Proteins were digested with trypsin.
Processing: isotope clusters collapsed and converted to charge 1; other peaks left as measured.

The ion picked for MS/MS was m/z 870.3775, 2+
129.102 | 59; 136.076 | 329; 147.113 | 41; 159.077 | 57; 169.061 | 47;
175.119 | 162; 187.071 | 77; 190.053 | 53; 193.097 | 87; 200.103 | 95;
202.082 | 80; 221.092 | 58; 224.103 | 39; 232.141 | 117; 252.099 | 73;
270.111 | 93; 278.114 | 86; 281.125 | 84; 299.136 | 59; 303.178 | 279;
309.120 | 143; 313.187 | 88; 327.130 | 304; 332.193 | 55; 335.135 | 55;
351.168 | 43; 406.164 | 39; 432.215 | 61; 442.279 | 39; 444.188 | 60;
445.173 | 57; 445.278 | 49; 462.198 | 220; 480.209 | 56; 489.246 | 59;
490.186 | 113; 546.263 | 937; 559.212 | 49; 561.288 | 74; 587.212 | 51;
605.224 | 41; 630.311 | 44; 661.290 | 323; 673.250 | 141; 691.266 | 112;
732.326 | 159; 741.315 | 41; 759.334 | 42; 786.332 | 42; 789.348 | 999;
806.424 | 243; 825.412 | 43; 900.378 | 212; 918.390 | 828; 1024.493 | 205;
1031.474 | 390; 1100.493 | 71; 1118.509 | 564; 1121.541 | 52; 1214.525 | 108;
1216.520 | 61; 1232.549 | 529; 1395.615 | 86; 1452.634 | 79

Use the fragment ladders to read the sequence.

A neutral mass of 1738.740 Da follows from the precursor at m/z 870.3775 with charge 2+.

Reading from the C-terminal end, the y series starts at water plus a proton (19.018):
y1 175.119: +156.101 = R
y2 232.141: +57.022 = G
y3 303.178: +71.037 = A
y? 489.246: +186.068 = a gap, perhaps W, or A + D, or E + G
y? 546.263: +57.017 = G
y? 661.290: +115.027 = D
y? 732.326: +71.036 = A
y? 789.348: +57.022 = G
y? 918.390: +129.042 = E
y? 1031.474: +113.084 = L/I
y? 1118.509: +87.035 = S
y? 1232.549: +114.040 = N
y? 1395.615: +163.066 = Y
y? 1452.634: +57.019 = G
Last y ion to MH+: 287.11 = a gap, perhaps T + W

From these steps alone: [gap 287.11]GYNSLEGADG[gap 186.068]AGR. Leu and Ile weigh the same, so both are written L.

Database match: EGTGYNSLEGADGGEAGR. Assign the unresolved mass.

- EGT: calculated 287.112, observed 287.11
- GE: calculated 186.064, observed 186.068
Total: 1738.739 Da calculated, 1738.740 Da from the precursor.

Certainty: 0.99
Explained peaks: [(136.076, "imm(Y)"), (159.077, "a2"), (169.061, "b2-H2O"), (175.119, "y1"), (187.071, "b2"), (193.097, "int(GY-CO)"), (202.082, "int(NS)"), (221.092, "int(GY)"), (232.141, "y2"), (270.111, "b3-H2O"), (278.114, "int(YN)"), (303.178, "y3"), (327.130, "b4-H2O"), (335.135, "int(GYN)"), (489.246, "y5"), (546.263, "y6"), (605.224, "b6-NH3"), (661.290, "y7"), (691.266, "b7-H2O"), (732.326, "y8"), (789.348, "y9"), (900.378, "y10-H2O"), (918.390, "y10"), (1031.474, "y11"), (1100.493, "y12-H2O"), (1118.509, "y12"), (1232.549, "y13"), (1395.615, "y14"), (1452.634, "y15")]